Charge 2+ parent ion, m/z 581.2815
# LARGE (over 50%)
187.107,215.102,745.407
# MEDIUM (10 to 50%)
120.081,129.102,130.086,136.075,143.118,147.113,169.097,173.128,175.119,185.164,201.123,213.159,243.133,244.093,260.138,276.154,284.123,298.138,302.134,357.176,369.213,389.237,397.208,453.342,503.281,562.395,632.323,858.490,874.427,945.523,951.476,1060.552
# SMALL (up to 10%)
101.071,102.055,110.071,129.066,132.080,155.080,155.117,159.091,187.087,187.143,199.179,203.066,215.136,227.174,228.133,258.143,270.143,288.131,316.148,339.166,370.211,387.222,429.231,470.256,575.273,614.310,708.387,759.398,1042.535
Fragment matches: 175.119 is y1; 575.273 is y5; 759.398 is y7; 874.427 is y8; 288.131 is b2; 260.138 is a2; 159.091 is W immonium
Candidates:
* TWDALDLGDR (confidence 55%)
* something else (confidence 45%)
Neutral mass: 1160.548 Da

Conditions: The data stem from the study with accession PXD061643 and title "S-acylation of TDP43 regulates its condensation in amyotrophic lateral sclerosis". The sample under study is from Homo sapiens. Sample details: strain: SH-SY5Y; material: cells; genotype: TurboID-TDP43 C244A mutant; extract: streptavidin pull-down. Digested with trypsin. Fragmentation: HCD; instrument: Q Exactive.